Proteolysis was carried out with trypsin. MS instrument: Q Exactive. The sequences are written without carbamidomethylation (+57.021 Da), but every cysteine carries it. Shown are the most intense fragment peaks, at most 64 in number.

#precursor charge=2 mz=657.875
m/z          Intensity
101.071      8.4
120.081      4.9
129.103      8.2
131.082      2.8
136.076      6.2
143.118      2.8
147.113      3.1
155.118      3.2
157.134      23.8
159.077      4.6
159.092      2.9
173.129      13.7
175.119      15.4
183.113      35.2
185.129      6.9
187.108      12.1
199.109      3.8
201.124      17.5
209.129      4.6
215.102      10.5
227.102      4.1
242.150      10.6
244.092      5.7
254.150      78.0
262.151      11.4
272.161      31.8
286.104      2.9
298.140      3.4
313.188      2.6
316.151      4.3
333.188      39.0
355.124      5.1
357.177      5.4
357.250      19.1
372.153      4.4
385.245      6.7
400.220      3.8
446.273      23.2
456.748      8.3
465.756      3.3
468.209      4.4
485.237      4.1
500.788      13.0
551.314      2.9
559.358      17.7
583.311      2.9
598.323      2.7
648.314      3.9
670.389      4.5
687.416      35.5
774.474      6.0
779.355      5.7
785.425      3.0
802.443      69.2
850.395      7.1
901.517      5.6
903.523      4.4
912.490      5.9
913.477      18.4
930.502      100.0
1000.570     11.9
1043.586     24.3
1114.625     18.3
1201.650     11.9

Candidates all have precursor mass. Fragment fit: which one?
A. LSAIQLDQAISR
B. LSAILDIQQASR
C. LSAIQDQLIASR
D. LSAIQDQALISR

Best fit: C

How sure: 99%
Matched peaks: y1 175.12, y2 262.15, y3 333.19, y4 446.27, y5 559.36, y6 687.42, y7 802.44, y8 930.50, y8^2+ 465.76, y9 1043.59, y10 1114.63, y11 1201.65, b2 201.12, b3 272.16, b4 385.25, y6-NH3 670.39, y8-H2O 912.49, y8-NH3 913.48, y8-H2O^2+ 456.75, b2-H2O 183.11, b3-H2O 254.15, a2 173.13, a4 357.25, internal SA-CO 131.08, internal AI-CO 157.13, internal SA 159.08, internal AI 185.13, internal IQ 242.15, internal QD 244.09, internal AIQ 313.19, internal IQD 357.18, internal QDQ 372.15, internal SAIQ 400.22, internal IQDQ 485.24, Imm-Q 101.07